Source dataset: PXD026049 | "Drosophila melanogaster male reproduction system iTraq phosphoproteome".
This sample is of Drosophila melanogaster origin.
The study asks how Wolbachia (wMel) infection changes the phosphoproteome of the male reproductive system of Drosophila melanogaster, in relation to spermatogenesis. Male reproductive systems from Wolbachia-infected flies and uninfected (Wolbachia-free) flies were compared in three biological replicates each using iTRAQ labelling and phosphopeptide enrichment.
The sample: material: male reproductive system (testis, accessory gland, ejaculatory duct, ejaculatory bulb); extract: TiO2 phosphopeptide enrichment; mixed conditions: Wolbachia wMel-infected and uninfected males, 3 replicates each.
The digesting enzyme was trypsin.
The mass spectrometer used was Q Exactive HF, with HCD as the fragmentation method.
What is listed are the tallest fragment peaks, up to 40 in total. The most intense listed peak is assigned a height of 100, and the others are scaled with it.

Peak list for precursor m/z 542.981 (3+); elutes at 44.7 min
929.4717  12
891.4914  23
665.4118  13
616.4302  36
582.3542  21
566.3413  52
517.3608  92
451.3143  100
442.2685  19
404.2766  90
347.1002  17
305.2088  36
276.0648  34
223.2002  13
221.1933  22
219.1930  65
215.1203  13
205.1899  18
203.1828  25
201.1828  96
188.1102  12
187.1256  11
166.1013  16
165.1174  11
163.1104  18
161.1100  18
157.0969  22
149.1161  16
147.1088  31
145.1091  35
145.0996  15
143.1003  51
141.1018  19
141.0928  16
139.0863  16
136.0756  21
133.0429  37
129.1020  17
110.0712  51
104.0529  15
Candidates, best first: {"[iTRAQ8plex]-VLVC[Carbamidomethyl]DAVDK[iTRAQ8plex]": 0.99}
PTMs: an iTRAQ 8-plex tag on the N-terminus, carbamidomethylation on C4 and an iTRAQ 8-plex tag on K9; Share of listed intensity explained: 40%; Bonds covered: 7 of 8; Protein's organism: Drosophila melanogaster; Observed mass: 1625.921 Da; Residues the ladder does not order: C4-D5
Explained peaks:
y1	451.3143
b2	517.3608
b1	404.2766
y2	566.3413
immonium C(cam)	133.0429
cleaved tag	305.2088
b3	616.4302
b5	891.4914
int. C[Carbamidomethyl]DA	347.1002
y3	665.4118